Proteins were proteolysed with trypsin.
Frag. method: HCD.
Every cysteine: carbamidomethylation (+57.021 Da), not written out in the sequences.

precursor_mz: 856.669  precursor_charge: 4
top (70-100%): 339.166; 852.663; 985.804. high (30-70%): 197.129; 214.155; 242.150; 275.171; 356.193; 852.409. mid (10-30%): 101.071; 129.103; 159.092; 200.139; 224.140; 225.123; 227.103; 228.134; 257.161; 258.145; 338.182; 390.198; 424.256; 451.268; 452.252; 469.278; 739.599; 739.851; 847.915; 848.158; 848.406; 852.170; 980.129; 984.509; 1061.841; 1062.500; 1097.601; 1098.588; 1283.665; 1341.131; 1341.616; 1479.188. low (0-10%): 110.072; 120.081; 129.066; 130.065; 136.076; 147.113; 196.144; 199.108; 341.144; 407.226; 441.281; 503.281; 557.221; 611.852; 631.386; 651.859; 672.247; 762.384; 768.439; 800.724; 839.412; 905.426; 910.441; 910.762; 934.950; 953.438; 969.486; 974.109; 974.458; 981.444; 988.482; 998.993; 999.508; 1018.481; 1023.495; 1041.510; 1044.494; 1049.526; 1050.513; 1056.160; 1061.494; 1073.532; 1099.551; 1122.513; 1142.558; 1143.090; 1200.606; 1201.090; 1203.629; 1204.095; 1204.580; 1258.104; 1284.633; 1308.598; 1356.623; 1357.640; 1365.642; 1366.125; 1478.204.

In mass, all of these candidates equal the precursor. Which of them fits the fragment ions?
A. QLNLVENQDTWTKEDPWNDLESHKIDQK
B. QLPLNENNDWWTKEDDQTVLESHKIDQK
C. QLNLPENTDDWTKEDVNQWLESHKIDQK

Chosen: C (QLNLPENTDDWTKEDVNQWLESHKIDQK).

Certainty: firm
Assignments: {"101.071": "a1", "110.072": "immonium H", "129.103": "y1-H2O", "147.113": "y1", "159.092": "immonium W", "199.108": "internal-PE-CO", "200.139": "internal-LN-CO", "214.155": "a2", "224.140": "b2-H2O", "225.123": "b2-NH3", "227.103": "internal-PE", "228.134": "internal-LN", "242.150": "b2", "257.161": "y2-H2O", "258.145": "y2-NH3", "275.171": "y2", "338.182": "b3-H2O", "339.166": "b3-NH3", "341.144": "internal-PEN", "356.193": "b3", "390.198": "y3", "441.281": "a4", "451.268": "b4-H2O", "452.252": "b4-NH3", "469.278": "b4", "503.281": "y4", "557.221": "internal-PENTD", "631.386": "y5", "672.247": "internal-PENTDD", "768.439": "y6", "852.170": "parent-H2O++++", "852.409": "parent-NH3++++", "852.663": "parent-NH3++++ M+1", "910.441": "y22+++", "934.950": "y15++", "953.438": "y23+++", "974.458": "b24+++", "984.509": "y8", "985.804": "y24+++", "998.993": "y16++", "1023.495": "y25+++", "1049.526": "y17++", "1050.513": "b26+++", "1061.494": "y26+++", "1062.500": "b18-NH3++", "1097.601": "y9", "1122.513": "b10-H2O", "1142.558": "y18++", "1283.665": "y10", "1308.598": "b11-H2O", "1356.623": "y22-NH3++", "1478.204": "y24++"}